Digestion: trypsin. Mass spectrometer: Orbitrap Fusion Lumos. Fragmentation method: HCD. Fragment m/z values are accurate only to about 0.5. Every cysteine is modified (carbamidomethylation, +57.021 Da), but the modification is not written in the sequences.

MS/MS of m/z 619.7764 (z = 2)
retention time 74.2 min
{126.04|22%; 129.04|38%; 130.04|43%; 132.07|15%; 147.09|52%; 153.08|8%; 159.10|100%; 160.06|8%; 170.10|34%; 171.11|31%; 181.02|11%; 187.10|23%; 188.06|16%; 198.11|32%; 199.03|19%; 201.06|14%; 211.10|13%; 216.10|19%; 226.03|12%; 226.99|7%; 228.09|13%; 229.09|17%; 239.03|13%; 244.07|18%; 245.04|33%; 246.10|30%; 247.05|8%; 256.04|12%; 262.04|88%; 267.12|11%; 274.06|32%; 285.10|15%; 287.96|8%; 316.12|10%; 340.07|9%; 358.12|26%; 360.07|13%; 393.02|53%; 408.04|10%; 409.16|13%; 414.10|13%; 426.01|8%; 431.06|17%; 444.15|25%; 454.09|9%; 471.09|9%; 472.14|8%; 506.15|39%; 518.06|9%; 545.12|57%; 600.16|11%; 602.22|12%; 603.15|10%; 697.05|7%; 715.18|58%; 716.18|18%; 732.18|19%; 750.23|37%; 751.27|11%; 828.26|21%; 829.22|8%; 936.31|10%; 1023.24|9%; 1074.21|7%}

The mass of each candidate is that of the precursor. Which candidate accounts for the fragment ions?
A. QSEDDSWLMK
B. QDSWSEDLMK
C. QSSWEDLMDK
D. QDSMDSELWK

Candidate C, QSSWEDLMDK. Matched b and y fragment ions: 3 for A, 3 for B, 8 for C and 2 for D.

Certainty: 99%
What each peak is: 159.10 -> W immonium; 262.04 -> y2; 715.18 -> b6-H2O; 393.02 -> y3; 147.09 -> y1; 130.04 -> y1-NH3; 506.15 -> y4; 129.04 -> y1-H2O; 750.23 -> y6; 245.04 -> y2-NH3; 828.26 -> b7-H2O; 216.10 -> b2; 244.07 -> y2-H2O; 285.10 -> b3-H2O; 600.16 -> b5-H2O; 751.27 -> y6 13C; 936.31 -> y7; 1023.24 -> y8; 471.09 -> b4-H2O; 1074.21 -> b9-H2O